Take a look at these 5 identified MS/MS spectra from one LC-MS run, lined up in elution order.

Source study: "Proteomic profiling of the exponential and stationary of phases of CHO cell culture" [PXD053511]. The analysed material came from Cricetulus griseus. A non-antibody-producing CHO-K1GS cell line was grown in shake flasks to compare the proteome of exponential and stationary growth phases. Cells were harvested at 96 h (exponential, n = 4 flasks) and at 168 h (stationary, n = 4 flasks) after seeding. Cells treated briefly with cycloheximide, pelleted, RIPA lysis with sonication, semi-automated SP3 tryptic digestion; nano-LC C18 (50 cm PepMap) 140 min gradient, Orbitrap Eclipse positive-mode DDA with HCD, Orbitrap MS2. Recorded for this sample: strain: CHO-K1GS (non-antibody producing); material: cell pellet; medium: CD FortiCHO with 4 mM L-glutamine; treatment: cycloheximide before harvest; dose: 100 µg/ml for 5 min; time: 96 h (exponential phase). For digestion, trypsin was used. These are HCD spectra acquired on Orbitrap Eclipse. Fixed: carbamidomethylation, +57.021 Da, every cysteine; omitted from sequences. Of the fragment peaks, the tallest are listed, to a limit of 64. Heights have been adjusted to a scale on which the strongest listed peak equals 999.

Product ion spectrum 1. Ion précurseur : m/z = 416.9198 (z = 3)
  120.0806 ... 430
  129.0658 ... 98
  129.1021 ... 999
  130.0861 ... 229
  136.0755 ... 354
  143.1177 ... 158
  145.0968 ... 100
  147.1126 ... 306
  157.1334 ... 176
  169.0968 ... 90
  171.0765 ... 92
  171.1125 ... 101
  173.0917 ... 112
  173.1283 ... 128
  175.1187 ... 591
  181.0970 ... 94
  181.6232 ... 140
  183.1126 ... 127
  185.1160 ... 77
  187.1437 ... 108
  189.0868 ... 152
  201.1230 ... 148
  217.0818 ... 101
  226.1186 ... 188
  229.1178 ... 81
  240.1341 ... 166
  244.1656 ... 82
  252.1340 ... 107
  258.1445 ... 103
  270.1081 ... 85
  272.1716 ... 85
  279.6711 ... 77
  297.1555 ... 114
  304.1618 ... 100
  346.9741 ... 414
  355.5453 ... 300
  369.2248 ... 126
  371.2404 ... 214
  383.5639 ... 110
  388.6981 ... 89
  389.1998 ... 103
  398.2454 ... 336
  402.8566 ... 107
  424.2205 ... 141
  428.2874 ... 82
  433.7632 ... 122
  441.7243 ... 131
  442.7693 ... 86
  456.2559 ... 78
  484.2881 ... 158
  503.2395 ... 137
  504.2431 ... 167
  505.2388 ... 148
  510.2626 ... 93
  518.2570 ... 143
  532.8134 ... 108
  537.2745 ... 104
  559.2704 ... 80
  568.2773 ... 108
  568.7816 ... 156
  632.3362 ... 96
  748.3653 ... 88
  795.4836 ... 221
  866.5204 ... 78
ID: LAPTAPAQKPVR, 99%
Elemental formula: C56H97N17O15 | Order not fixed by the main ion series: L1-A2, P6-K9, P10-V11
What each peak is:
  120.0806 ... 430 unknown
  129.0658 ... 98 unknown
  129.1021 ... 999 unknown
  130.0861 ... 229 unknown
  136.0755 ... 354 unknown
  143.1177 ... 158 unknown
  145.0968 ... 100 unknown
  147.1126 ... 306 unknown
  157.1334 ... 176 a2
  169.0968 ... 90 unknown
  171.0765 ... 92 unknown
  171.1125 ... 101 unknown
  173.0917 ... 112 unknown
  173.1283 ... 128 unknown
  175.1187 ... 591 y1
  181.0970 ... 94 unknown
  181.6232 ... 140 unknown
  183.1126 ... 127 unknown
  185.1160 ... 77 unknown
  187.1437 ... 108 unknown
  189.0868 ... 152 unknown
  201.1230 ... 148 unknown
  217.0818 ... 101 unknown
  226.1186 ... 188 unknown
  229.1178 ... 81 unknown
  240.1341 ... 166 unknown
  244.1656 ... 82 unknown
  252.1340 ... 107 unknown
  258.1445 ... 103 unknown
  270.1081 ... 85 unknown
  272.1716 ... 85 unknown
  279.6711 ... 77 unknown
  297.1555 ... 114 unknown
  304.1618 ... 100 unknown
  346.9741 ... 414 unknown
  355.5453 ... 300 y10³⁺
  369.2248 ... 126 unknown
  371.2404 ... 214 y3
  383.5639 ... 110 unknown
  388.6981 ... 89 unknown
  389.1998 ... 103 unknown
  398.2454 ... 336 y7²⁺
  402.8566 ... 107 unknown
  424.2205 ... 141 unknown
  428.2874 ... 82 unknown
  433.7632 ... 122 y8²⁺
  441.7243 ... 131 unknown
  442.7693 ... 86 unknown
  456.2559 ... 78 unknown
  484.2881 ... 158 y9²⁺
  503.2395 ... 137 unknown
  504.2431 ... 167 unknown
  505.2388 ... 148 unknown
  510.2626 ... 93 unknown
  518.2570 ... 143 unknown
  532.8134 ... 108 y10²⁺
  537.2745 ... 104 unknown
  559.2704 ... 80 unknown
  568.2773 ... 108 unknown
  568.7816 ... 156 unknown
  632.3362 ... 96 unknown
  748.3653 ... 88 unknown
  795.4836 ... 221 y7
  866.5204 ... 78 y8

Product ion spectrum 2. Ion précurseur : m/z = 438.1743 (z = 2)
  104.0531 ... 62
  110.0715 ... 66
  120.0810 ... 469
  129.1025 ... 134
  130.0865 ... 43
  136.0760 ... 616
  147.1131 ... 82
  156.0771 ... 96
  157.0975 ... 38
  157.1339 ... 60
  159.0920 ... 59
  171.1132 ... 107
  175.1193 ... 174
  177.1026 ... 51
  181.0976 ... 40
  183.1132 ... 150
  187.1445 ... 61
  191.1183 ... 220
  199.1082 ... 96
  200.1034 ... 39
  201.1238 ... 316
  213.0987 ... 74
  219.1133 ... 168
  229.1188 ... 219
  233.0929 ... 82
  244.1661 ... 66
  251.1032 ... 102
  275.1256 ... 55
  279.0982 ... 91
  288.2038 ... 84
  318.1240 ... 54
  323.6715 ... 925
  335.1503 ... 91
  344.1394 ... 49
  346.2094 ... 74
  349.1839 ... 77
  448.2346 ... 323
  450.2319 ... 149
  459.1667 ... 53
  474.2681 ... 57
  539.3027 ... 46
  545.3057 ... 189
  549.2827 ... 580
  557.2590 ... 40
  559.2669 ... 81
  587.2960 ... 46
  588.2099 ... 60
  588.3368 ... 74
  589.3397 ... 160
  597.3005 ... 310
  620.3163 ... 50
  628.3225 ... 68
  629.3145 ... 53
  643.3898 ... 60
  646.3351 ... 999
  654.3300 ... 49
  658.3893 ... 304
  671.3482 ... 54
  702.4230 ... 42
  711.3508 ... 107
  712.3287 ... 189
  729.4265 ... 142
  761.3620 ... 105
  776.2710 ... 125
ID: VGMEDMGH, 90%
Elemental formula: C34H54N10O13S2 | Source protein: Tubulointerstitial nephritis antigen-like (Tinagl1, G3H1W4) | Order not fixed by the main ion series: none
What each peak is:
  104.0531 ... 62 immonium M
  110.0715 ... 66 immonium H
  120.0810 ... 469 unknown
  129.1025 ... 134 a2
  130.0865 ... 43 unknown
  136.0760 ... 616 unknown
  147.1131 ... 82 unknown
  156.0771 ... 96 y1
  157.0975 ... 38 b2
  157.1339 ... 60 unknown
  159.0920 ... 59 unknown
  171.1132 ... 107 unknown
  175.1193 ... 174 unknown
  177.1026 ... 51 unknown
  181.0976 ... 40 unknown
  183.1132 ... 150 unknown
  187.1445 ... 61 unknown
  191.1183 ... 220 unknown
  199.1082 ... 96 unknown
  200.1034 ... 39 unknown
  201.1238 ... 316 unknown
  213.0987 ... 74 y2
  219.1133 ... 168 unknown
  229.1188 ... 219 unknown
  233.0929 ... 82 unknown
  244.1661 ... 66 unknown
  251.1032 ... 102 unknown
  275.1256 ... 55 unknown
  279.0982 ... 91 unknown
  288.2038 ... 84 unknown
  318.1240 ... 54 unknown
  323.6715 ... 925 unknown
  335.1503 ... 91 unknown
  344.1394 ... 49 y3
  346.2094 ... 74 unknown
  349.1839 ... 77 unknown
  448.2346 ... 323 unknown
  450.2319 ... 149 unknown
  459.1667 ... 53 y4
  474.2681 ... 57 unknown
  539.3027 ... 46 unknown
  545.3057 ... 189 unknown
  549.2827 ... 580 unknown
  557.2590 ... 40 unknown
  559.2669 ... 81 unknown
  587.2960 ... 46 unknown
  588.2099 ... 60 y5
  588.3368 ... 74 unknown
  589.3397 ... 160 unknown
  597.3005 ... 310 unknown
  620.3163 ... 50 unknown
  628.3225 ... 68 unknown
  629.3145 ... 53 unknown
  643.3898 ... 60 unknown
  646.3351 ... 999 unknown
  654.3300 ... 49 unknown
  658.3893 ... 304 unknown
  671.3482 ... 54 unknown
  702.4230 ... 42 unknown
  711.3508 ... 107 unknown
  712.3287 ... 189 unknown
  729.4265 ... 142 unknown
  761.3620 ... 105 unknown
  776.2710 ... 125 y7
Looks chimeric with: IDPTLCR/2 at m/z 437.73, with 175.1193 is y1 | 229.1188 is b2 | 335.1503 is y2 | 448.2346 is y3 | 549.2827 is y4 | 646.3351 is y5 | 761.3620 is y6

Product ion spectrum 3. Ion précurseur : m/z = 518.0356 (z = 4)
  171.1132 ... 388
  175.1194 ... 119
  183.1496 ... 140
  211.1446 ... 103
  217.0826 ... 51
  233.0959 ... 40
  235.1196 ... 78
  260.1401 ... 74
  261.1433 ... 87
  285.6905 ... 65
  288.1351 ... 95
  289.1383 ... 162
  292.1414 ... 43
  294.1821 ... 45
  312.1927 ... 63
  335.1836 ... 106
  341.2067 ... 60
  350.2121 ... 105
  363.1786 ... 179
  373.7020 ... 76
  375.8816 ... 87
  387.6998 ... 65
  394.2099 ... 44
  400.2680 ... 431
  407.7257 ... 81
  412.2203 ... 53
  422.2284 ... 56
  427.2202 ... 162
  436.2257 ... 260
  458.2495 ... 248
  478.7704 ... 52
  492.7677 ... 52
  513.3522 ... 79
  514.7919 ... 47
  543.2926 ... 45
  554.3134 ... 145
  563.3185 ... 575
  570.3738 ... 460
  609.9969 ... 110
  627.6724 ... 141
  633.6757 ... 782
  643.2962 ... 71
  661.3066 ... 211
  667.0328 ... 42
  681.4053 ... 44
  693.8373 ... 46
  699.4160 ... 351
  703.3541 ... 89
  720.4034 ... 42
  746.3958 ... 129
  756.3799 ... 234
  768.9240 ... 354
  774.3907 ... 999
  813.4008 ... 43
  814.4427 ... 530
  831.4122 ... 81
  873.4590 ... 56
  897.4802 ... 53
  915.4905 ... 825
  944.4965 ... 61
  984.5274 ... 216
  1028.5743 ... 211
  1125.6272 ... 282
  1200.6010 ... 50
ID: AVAGPHPGGSLPLTDEGLPKR, 95%
Elemental formula: C91H149N27O28 | Source protein: NADH dehydrogenase [ubiquinone] flavoprotein 3, mitochondrial (Ndufv3, G3HLE5) | Order not fixed by the main ion series: A1-V2, G4-H6, G8-S10, P19-K20
What each peak is:
  171.1132 ... 388 b2
  175.1194 ... 119 y1
  183.1496 ... 140 internal LP-CO
  211.1446 ... 103 internal LP
  217.0826 ... 51 internal TD
  233.0959 ... 40 unknown
  235.1196 ... 78 internal PH
  260.1401 ... 74 unknown
  261.1433 ... 87 unknown
  285.6905 ... 65 y5²⁺
  288.1351 ... 95 unknown
  289.1383 ... 162 unknown
  292.1414 ... 43 internal GPH
  294.1821 ... 45 internal PLT-H2O
  312.1927 ... 63 internal PLT
  335.1836 ... 106 unknown
  341.2067 ... 60 y6-H2O²⁺
  350.2121 ... 105 y6²⁺
  363.1786 ... 179 internal AGPH
  373.7020 ... 76 unknown
  375.8816 ... 87 y10³⁺
  387.6998 ... 65 unknown
  394.2099 ... 44 unknown
  400.2680 ... 431 y3
  407.7257 ... 81 y7²⁺
  412.2203 ... 53 internal PGGSL
  422.2284 ... 56 unknown
  427.2202 ... 162 internal PLTD
  436.2257 ... 260 unknown
  458.2495 ... 248 y8²⁺
  478.7704 ... 52 unknown
  492.7677 ... 52 unknown
  513.3522 ... 79 y4
  514.7919 ... 47 y9²⁺
  543.2926 ... 45 unknown
  554.3134 ... 145 y10-H2O²⁺
  563.3185 ... 575 y10²⁺
  570.3738 ... 460 y5
  609.9969 ... 110 y18³⁺
  627.6724 ... 141 unknown
  633.6757 ... 782 y19³⁺
  643.2962 ... 71 unknown
  661.3066 ... 211 unknown
  667.0328 ... 42 unknown
  681.4053 ... 44 y6-H2O
  693.8373 ... 46 unknown
  699.4160 ... 351 y6
  703.3541 ... 89 unknown
  720.4034 ... 42 y14²⁺
  746.3958 ... 129 unknown
  756.3799 ... 234 unknown
  768.9240 ... 354 y15²⁺
  774.3907 ... 999 unknown
  813.4008 ... 43 b10-H2O
  814.4427 ... 530 y7
  831.4122 ... 81 b10
  873.4590 ... 56 unknown
  897.4802 ... 53 y8-H2O
  915.4905 ... 825 y8
  944.4965 ... 61 b11
  984.5274 ... 216 unknown
  1028.5743 ... 211 y9
  1125.6272 ... 282 y10
  1200.6010 ... 50 unknown

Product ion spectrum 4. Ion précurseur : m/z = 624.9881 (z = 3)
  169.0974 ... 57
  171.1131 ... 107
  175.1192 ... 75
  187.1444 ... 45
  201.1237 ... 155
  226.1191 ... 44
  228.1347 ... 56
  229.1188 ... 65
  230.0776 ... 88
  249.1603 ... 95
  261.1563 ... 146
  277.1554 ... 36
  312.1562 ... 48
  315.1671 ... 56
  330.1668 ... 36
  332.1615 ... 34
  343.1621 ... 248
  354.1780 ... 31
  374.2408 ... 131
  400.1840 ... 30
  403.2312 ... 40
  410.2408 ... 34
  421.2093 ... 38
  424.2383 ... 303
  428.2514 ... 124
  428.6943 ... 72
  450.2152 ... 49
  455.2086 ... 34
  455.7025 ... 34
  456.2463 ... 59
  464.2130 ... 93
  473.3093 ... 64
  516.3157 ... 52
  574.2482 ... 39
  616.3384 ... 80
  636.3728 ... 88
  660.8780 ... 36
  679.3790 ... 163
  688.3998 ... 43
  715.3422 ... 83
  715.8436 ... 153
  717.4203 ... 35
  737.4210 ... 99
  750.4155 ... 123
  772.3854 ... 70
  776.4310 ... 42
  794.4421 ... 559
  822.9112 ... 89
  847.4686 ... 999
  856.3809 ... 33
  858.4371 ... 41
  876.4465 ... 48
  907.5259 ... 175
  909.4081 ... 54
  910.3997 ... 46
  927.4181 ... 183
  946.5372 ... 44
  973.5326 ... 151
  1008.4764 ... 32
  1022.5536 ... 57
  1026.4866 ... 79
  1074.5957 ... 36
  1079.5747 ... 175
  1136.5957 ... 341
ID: NDDKTPQGAVPAYLLDR, 99%
Elemental formula: C81H129N23O28 | Order not fixed by the main ion series: N1-D2, D3-T5, P6-Q7, L15-D16
What each peak is:
  169.0974 ... 57 unknown
  171.1131 ... 107 unknown
  175.1192 ... 75 y1
  187.1444 ... 45 unknown
  201.1237 ... 155 unknown
  226.1191 ... 44 unknown
  228.1347 ... 56 internal GAV
  229.1188 ... 65 unknown
  230.0776 ... 88 b2
  249.1603 ... 95 unknown
  261.1563 ... 146 unknown
  277.1554 ... 36 unknown
  312.1562 ... 48 unknown
  315.1671 ... 56 unknown
  330.1668 ... 36 unknown
  332.1615 ... 34 internal PAY
  343.1621 ... 248 unknown
  354.1780 ... 31 internal PQGA
  374.2408 ... 131 unknown
  400.1840 ... 30 b7²⁺
  403.2312 ... 40 y3
  410.2408 ... 34 unknown
  421.2093 ... 38 unknown
  424.2383 ... 303 y7²⁺
  428.2514 ... 124 unknown
  428.6943 ... 72 b8²⁺
  450.2152 ... 49 unknown
  455.2086 ... 34 b9-H2O²⁺
  455.7025 ... 34 b9-NH3²⁺
  456.2463 ... 59 unknown
  464.2130 ... 93 b9²⁺
  473.3093 ... 64 unknown
  516.3157 ... 52 y4
  574.2482 ... 39 b5
  616.3384 ... 80 unknown
  636.3728 ... 88 unknown
  660.8780 ... 36 unknown
  679.3790 ... 163 y5
  688.3998 ... 43 unknown
  715.3422 ... 83 unknown
  715.8436 ... 153 unknown
  717.4203 ... 35 unknown
  737.4210 ... 99 unknown
  750.4155 ... 123 y6
  772.3854 ... 70 unknown
  776.4310 ... 42 unknown
  794.4421 ... 559 unknown
  822.9112 ... 89 unknown
  847.4686 ... 999 y7
  856.3809 ... 33 b8
  858.4371 ... 41 unknown
  876.4465 ... 48 unknown
  907.5259 ... 175 unknown
  909.4081 ... 54 b9-H2O
  910.3997 ... 46 b9-NH3
  927.4181 ... 183 b9
  946.5372 ... 44 y8
  973.5326 ... 151 unknown
  1008.4764 ... 32 b10-H2O
  1022.5536 ... 57 unknown
  1026.4866 ... 79 b10
  1074.5957 ... 36 y10
  1079.5747 ... 175 unknown
  1136.5957 ... 341 unknown

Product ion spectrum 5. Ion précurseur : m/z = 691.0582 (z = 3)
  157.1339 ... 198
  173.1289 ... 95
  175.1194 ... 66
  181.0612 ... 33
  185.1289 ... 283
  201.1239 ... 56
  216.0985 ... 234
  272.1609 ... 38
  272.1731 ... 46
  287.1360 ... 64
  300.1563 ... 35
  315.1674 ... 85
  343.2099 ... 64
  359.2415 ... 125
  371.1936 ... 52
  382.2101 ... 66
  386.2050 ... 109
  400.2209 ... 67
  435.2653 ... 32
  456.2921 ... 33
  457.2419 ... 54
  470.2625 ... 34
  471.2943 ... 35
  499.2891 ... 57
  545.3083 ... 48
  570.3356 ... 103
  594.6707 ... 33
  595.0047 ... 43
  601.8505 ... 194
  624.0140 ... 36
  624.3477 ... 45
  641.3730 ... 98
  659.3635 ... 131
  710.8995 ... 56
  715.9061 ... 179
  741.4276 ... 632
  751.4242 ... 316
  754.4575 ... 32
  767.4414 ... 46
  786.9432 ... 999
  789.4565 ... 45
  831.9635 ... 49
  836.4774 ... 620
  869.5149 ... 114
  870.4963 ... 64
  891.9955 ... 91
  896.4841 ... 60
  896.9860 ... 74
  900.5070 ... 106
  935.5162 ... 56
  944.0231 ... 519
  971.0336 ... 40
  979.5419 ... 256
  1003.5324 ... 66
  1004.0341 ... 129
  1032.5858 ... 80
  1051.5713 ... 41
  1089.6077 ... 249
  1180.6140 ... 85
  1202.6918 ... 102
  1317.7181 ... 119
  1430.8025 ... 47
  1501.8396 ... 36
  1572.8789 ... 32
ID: IASQVAALDLGYKPGIDAIR, 99%
Elemental formula: C93H155N25O28 | Source protein: NADH-ubiquinone oxidoreductase 75 kDa subunit, mitochondrial (Ndufs1, G3HDL7) | Order not fixed by the main ion series: P14-D17, A18-I19
What each peak is:
  157.1339 ... 198 a2
  173.1289 ... 95 unknown
  175.1194 ... 66 y1
  181.0612 ... 33 unknown
  185.1289 ... 283 b2
  201.1239 ... 56 unknown
  216.0985 ... 234 internal SQ
  272.1609 ... 38 b3
  272.1731 ... 46 unknown
  287.1360 ... 64 internal ASQ
  300.1563 ... 35 internal ALD
  315.1674 ... 85 internal SQV
  343.2099 ... 64 unknown
  359.2415 ... 125 y3
  371.1936 ... 52 internal AALD
  382.2101 ... 66 b4-H2O
  386.2050 ... 109 internal ASQV
  400.2209 ... 67 b4
  435.2653 ... 32 y8²⁺
  456.2921 ... 33 unknown
  457.2419 ... 54 y4-NH3
  470.2625 ... 34 unknown
  471.2943 ... 35 a5
  499.2891 ... 57 b5
  545.3083 ... 48 y10²⁺
  570.3356 ... 103 unknown
  594.6707 ... 33 unknown
  595.0047 ... 43 unknown
  601.8505 ... 194 y11²⁺
  624.0140 ... 36 unknown
  624.3477 ... 45 unknown
  641.3730 ... 98 unknown
  659.3635 ... 131 y12²⁺
  710.8995 ... 56 unknown
  715.9061 ... 179 y13²⁺
  741.4276 ... 632 y7
  751.4242 ... 316 y14²⁺
  754.4575 ... 32 unknown
  767.4414 ... 46 unknown
  786.9432 ... 999 y15²⁺
  789.4565 ... 45 unknown
  831.9635 ... 49 unknown
  836.4774 ... 620 y16²⁺
  869.5149 ... 114 y8
  870.4963 ... 64 unknown
  891.9955 ... 91 y17-NH3²⁺
  896.4841 ... 60 unknown
  896.9860 ... 74 unknown
  900.5070 ... 106 y17²⁺
  935.5162 ... 56 y18-NH3²⁺
  944.0231 ... 519 y18²⁺
  971.0336 ... 40 y19-NH3²⁺
  979.5419 ... 256 y19²⁺
  1003.5324 ... 66 unknown
  1004.0341 ... 129 unknown
  1032.5858 ... 80 y9
  1051.5713 ... 41 unknown
  1089.6077 ... 249 y10
  1180.6140 ... 85 unknown
  1202.6918 ... 102 y11
  1317.7181 ... 119 y12
  1430.8025 ... 47 y13
  1501.8396 ... 36 y14
  1572.8789 ... 32 y15
Looks chimeric with: VKEQLEAAKPEPVIEEVDLANLAPR/4 at m/z 690.38, with 272.1731 is y2 | 343.2099 is y3 | 456.2921 is y4 | 570.3356 is y5 | 641.3730 is y6 | 754.4575 is y7